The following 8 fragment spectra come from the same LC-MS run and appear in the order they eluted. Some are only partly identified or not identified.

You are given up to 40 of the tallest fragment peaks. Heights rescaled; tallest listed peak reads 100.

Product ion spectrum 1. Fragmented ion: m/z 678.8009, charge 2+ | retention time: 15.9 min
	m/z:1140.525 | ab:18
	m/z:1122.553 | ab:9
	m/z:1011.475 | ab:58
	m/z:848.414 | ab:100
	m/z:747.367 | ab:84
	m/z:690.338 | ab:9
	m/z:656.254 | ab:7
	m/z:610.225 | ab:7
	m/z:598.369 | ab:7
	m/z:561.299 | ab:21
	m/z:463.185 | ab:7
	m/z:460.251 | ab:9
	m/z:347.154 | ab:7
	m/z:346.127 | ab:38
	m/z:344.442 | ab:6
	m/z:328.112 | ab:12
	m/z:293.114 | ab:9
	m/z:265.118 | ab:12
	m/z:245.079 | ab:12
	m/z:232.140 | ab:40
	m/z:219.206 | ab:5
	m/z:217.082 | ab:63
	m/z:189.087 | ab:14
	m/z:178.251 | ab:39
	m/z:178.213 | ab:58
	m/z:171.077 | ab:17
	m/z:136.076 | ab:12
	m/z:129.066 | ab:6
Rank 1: none found

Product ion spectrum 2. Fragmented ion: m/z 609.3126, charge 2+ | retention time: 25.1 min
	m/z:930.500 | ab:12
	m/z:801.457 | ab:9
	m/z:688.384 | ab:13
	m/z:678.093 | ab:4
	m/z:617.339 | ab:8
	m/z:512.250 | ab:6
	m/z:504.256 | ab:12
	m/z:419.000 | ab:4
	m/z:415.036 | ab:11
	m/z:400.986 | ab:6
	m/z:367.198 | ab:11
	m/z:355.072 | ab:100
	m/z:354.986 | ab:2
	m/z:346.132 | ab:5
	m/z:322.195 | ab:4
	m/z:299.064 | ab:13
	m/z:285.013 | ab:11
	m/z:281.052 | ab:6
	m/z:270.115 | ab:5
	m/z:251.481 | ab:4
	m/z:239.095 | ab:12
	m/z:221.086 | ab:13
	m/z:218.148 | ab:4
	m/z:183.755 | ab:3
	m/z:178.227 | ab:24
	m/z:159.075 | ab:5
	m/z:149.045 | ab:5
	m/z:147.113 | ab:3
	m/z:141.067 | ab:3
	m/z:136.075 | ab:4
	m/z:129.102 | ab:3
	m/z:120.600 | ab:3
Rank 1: ASEELAIHYGK
Confidence: secure, 99%
Intensity explained: 25%
Annotated peaks:
mz,ion
147.113,y1
367.198,y3
504.256,y4
617.339,y5
688.384,y6
801.457,y7
930.500,y8
159.075,b2
129.102,y1-H2O
141.067,b2-H2O
136.075,immonium Y

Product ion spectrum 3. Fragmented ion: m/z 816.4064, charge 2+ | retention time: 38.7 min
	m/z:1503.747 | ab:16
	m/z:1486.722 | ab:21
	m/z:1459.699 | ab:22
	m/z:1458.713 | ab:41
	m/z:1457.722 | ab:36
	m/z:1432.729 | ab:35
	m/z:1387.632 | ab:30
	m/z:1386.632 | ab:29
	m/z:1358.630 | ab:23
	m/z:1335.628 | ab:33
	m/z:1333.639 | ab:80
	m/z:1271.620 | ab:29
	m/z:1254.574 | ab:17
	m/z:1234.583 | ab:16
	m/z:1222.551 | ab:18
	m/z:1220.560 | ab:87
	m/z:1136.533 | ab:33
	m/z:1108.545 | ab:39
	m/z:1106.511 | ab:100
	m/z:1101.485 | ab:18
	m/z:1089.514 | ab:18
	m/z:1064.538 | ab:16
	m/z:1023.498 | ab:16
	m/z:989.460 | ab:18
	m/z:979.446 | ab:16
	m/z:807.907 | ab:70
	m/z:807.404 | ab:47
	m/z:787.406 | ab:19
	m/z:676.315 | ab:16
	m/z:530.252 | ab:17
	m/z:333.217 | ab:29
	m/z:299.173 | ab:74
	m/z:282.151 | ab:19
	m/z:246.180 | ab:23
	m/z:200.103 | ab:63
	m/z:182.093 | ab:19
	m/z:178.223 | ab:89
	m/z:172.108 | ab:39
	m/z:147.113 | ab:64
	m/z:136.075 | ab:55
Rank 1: QAVINPENTFYSVK + a sodium ion in place of a proton (+21.982 Da) (site open)
Confidence: probable, 90%
Annotated peaks:
mz,ion
147.113,y1
246.180,y2
333.217,y3
1106.511,y9
1220.560,y10
1333.639,y11
1503.747,y13
200.103,b2
299.173,b3
989.460,b9
1136.533,b10
1386.632,b12
1486.722,y13-NH3
182.093,b2-H2O
172.108,a2
1108.545,a10
1358.630,a12
807.404,precursor-H2O 2+
136.075,immonium Y
807.907,precursor-H2O 2+ M+1
1387.632,b12 M+1

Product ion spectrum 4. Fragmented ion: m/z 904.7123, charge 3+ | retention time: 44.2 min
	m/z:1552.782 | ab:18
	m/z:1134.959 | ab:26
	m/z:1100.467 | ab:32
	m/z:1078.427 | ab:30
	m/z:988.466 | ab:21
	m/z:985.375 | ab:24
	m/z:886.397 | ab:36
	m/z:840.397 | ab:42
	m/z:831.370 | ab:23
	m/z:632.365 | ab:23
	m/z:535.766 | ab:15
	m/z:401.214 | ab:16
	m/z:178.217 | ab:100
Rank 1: DNLTLWSSSDADVDAPGDAEDDEPR and a sodium ion in place of a proton (+21.982 Da), position not fixed by the fragments
Confidence: uncertain, 40%
Close rivals: another sequence or form - uncertain, 60%
Annotated peaks:
mz,ion
401.214,y3
1100.467,y10
985.375,y19 2+
1078.427,y20 2+
1134.959,y21 2+

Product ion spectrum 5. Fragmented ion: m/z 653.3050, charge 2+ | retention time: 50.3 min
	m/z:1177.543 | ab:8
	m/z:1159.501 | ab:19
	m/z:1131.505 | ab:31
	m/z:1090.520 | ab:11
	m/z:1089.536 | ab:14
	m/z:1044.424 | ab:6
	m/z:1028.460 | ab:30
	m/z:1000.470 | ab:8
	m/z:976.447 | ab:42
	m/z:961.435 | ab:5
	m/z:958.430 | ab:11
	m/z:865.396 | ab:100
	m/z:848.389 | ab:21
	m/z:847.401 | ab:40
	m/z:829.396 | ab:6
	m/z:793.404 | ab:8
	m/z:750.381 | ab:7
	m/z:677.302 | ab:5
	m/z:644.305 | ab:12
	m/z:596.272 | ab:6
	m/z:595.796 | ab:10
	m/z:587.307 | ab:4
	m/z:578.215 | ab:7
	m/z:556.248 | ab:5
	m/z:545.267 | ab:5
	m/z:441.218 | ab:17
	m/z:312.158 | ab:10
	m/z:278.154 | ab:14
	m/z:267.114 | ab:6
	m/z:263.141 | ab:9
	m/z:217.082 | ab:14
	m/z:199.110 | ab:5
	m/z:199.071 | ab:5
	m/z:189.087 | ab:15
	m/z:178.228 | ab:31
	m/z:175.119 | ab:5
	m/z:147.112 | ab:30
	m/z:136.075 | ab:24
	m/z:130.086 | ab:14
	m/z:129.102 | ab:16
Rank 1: DTIEGLVDYMK with a sodium ion in place of a proton (+21.982 Da); the site is not settled
Confidence: probable, 90%
Annotated peaks:
mz,ion
147.112,y1
278.154,y2
441.218,y3
677.302,y5
847.401,y7
976.447,y8
1089.536,y9
545.267,y9 2+
595.796,y10 2+
217.082,b2
865.396,b8
1028.460,b9
1159.501,b10
129.102,y1-H2O
130.086,y1-NH3
829.396,y7-H2O
958.430,y8-H2O
199.071,b2-H2O
312.158,b3-H2O
189.087,a2
1000.470,a9
1131.505,a10
644.305,precursor-H2O 2+
136.075,immonium Y

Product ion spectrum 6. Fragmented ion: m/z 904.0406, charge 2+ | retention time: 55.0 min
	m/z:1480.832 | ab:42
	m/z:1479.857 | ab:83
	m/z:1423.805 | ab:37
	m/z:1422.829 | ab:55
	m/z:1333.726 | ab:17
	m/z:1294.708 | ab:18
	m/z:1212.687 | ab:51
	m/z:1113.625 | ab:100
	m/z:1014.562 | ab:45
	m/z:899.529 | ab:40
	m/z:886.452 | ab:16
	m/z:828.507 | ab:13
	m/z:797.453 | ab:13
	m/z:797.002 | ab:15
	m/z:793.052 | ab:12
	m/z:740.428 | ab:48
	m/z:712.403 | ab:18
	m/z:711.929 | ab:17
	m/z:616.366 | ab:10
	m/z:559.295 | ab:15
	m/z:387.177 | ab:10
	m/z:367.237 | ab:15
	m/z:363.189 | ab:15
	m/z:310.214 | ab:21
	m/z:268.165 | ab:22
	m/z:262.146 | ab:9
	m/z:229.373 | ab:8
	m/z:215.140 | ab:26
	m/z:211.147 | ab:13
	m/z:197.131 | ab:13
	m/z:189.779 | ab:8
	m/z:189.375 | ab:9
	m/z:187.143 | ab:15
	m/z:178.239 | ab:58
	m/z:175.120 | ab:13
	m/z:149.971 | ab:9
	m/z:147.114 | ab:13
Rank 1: ITIGPLVVDALRPVTDK
Confidence: secure, 99%
Intensity explained: 65%
Annotated peaks:
mz,ion
147.114,y1
363.189,y3
828.507,y7
899.529,y8
1014.562,y9
1113.625,y10
1212.687,y11
1422.829,y13
711.929,y13 2+
1479.857,y14
740.428,y14 2+
215.140,b2
197.131,b2-H2O
310.214,b3-H2O
367.237,b4-H2O
616.366,b12-NH3 2+
187.143,a2
211.147,internal PL
268.165,internal IGP

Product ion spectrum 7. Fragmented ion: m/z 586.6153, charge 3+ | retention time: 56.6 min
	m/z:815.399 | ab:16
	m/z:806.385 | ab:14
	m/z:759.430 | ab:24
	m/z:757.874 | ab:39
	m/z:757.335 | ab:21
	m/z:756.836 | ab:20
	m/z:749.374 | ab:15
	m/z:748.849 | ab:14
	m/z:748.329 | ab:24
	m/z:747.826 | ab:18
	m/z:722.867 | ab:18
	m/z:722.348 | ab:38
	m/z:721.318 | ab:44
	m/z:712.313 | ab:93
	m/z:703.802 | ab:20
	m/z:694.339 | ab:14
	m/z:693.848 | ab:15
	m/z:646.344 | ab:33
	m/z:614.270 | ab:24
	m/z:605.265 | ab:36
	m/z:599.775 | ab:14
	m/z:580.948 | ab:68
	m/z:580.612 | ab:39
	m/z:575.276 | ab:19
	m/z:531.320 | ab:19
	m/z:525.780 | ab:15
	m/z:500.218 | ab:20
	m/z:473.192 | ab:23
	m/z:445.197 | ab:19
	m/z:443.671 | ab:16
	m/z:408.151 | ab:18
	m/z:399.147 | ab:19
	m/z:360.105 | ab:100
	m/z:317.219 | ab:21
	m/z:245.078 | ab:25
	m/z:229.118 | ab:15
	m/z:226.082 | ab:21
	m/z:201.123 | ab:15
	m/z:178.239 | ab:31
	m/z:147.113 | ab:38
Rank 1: ENAGYIEALLDVDAVK with a calcium ion in place of two protons (+37.947 Da) (unlocalised)
Confidence: probable, 90%
Annotated peaks:
mz,ion
147.113,y1
317.219,y3
531.320,y5
646.344,y6
759.430,y7
693.848,y12 2+
722.348,y13 2+
757.874,y14 2+
749.374,y14-NH3 2+
806.385,y15-NH3 2+
226.082,b2-H2O
580.612,precursor-H2O 3+
580.948,precursor-NH3 3+

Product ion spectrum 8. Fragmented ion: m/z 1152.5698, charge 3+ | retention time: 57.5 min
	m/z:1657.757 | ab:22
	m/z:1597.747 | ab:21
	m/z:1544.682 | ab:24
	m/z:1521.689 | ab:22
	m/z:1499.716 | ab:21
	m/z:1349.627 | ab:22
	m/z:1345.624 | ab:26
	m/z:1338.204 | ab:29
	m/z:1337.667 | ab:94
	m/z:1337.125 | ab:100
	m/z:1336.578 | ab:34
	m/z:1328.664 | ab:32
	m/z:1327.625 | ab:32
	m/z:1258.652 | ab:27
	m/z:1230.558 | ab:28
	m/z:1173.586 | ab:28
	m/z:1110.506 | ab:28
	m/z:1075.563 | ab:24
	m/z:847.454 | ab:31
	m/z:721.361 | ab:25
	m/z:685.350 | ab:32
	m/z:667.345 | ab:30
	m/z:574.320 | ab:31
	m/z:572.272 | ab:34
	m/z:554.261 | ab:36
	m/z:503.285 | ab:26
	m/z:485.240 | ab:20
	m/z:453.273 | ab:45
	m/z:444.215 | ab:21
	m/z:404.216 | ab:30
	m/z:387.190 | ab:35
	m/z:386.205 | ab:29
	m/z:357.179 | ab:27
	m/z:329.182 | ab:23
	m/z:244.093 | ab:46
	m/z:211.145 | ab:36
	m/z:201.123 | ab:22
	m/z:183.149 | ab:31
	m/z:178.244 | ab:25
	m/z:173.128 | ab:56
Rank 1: TVQDAGLVPIIEPEILMDGDHDIDTTAAVQEK and a sodium ion in place of a proton (+21.982 Da), position not fixed by the fragments
Confidence: uncertain, 40%
Close rivals: another sequence or form - uncertain, 60%
Annotated peaks:
mz,ion
404.216,y3
503.285,y4
574.320,y5
847.454,y8
1075.563,y10
1327.625,y12
1521.689,y14
1110.506,y20 2+
201.123,b2
329.182,b3
444.215,b4
572.272,b6
685.350,b7
386.205,y3-H2O
387.190,y3-NH3
1173.586,y11-NH3
554.261,b6-H2O
667.345,b7-H2O
173.128,a2
183.149,internal PI-CO
211.145,internal PI
244.093,internal QD
357.179,internal VQE
453.273,internal PIIE

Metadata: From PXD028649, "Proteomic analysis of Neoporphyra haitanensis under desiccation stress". The biological material was derived from Pyropia haitanensis. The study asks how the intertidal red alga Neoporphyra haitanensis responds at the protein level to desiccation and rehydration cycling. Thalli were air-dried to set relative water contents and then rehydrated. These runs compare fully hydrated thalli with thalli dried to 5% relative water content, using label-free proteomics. Sample details: material: thalli; treatment: desiccation to 5% relative water content. Protein cleavage by trypsin. MS2 spectra: HCD, acquired on Orbitrap Fusion Lumos.